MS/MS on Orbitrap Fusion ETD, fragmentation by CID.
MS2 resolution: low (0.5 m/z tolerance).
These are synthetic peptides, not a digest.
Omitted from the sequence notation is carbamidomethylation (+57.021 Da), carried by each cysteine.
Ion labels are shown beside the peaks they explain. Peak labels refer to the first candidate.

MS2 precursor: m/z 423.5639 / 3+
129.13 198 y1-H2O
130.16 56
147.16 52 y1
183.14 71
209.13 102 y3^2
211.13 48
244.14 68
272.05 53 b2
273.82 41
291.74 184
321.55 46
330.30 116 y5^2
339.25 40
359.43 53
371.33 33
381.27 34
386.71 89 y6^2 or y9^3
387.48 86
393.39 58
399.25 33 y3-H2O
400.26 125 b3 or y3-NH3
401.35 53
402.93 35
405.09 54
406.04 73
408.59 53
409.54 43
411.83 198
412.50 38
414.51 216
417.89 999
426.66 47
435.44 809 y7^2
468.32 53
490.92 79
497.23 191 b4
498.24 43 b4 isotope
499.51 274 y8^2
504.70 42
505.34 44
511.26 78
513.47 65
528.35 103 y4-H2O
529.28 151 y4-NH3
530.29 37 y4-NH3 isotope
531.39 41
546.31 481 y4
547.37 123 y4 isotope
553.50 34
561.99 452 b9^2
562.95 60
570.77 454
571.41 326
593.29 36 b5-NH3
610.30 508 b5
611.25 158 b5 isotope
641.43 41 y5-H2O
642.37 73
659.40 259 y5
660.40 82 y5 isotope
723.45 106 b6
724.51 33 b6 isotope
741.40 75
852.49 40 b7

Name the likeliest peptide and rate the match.
[Gln->pyro-Glu]-QCKPLLERNK
Estimated confidence: firm
Competing matches: none

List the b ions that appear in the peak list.
b2, b4, b5, b6, b7 and b9.

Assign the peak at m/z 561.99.
m/z 561.99: b9^2, the first 9 residues (QCKPLLERN), charge 2+.

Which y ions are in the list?
y1, y3, y4, y5, y7 and y8.